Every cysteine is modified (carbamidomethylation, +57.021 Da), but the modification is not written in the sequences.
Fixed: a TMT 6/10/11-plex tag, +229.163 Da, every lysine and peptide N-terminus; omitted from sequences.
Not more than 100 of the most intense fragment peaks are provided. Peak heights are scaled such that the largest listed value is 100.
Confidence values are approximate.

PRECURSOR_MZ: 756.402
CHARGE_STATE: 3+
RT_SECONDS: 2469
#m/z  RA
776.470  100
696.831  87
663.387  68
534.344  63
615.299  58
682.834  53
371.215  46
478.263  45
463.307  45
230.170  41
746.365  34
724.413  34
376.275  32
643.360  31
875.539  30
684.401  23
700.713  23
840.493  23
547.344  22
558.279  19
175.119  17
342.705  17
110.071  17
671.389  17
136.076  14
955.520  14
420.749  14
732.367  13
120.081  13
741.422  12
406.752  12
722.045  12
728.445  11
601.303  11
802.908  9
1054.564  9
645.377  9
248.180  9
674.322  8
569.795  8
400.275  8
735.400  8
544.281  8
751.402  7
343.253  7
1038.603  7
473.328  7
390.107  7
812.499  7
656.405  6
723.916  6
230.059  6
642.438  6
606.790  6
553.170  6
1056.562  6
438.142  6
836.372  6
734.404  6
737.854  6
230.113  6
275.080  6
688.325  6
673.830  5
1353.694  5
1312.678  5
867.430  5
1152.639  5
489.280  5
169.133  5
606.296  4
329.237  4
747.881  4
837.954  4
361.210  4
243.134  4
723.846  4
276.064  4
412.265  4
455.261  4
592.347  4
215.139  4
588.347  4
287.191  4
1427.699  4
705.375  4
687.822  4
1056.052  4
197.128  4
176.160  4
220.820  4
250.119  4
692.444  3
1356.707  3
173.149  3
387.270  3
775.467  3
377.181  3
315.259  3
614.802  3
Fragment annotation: 776.470: y5 | 696.831: b10^2 | 663.387: y4 | 534.344: y3 | 615.299: b9^2 | 371.215: b5^2 | 478.263: b7^2 | 463.307: y2 | 230.170: intact tag | 746.365: b11^2 | 376.275: y1 | 875.539: y6 | 684.401: b4 | 840.493: b6 | 547.344: b3 | 558.279: b8^2 | 342.705: b4^2 | 110.071: H immonium | 136.076: Y immonium | 955.520: b7 | 420.749: b6^2 | 120.081: F immonium | 741.422: b5 | 802.908: b12^2 | 645.377: y4-H2O | 400.275: b2 | 1038.603: y7 | 390.107: internal-N(deam)CN | 812.499: a6 | 656.405: a4 | 606.790: b9-NH3^2 | 553.170: internal-N(deam)CNY | 438.142: internal-CNY | 737.854: b11-NH3^2 | 275.080: internal-CN | 688.325: b10-NH3^2 | 1312.678: y9 | 867.430: b13^2 | 1152.639: y8 | 606.296: b9-H2O^2 | 243.134: internal-LE | 276.064: internal-N(deam)C | 215.139: internal-LE-CO | 287.191: b1 | 1427.699: y10 | 687.822: b10-H2O^2 | 377.181: internal-NYV
Candidates:
1) GLFHGVN(deam)CNYVLEASK	confident, 99%
Modifications: deamidation on N7; Theoretical neutral mass: 2266.1822 Da; Intensity explained: 68%; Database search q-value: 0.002; Protein: Pyridine nucleotide-disulfide oxidoreductase (E8L03_03750, A0ABX6NCM5); Protein positions: 460-475; Order not shown by the fragments: none

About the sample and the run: The sample material stems from Oceanidesulfovibrio marinus. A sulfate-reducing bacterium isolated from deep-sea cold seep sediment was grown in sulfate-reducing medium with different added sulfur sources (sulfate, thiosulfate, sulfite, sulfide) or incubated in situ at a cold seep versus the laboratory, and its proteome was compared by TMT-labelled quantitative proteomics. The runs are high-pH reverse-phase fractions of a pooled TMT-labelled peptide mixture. The sample: run type: fraction series; strain: CS1; material: cells. Proteins were proteolysed with trypsin. Instrument: Q Exactive Plus; fragmentation: HCD.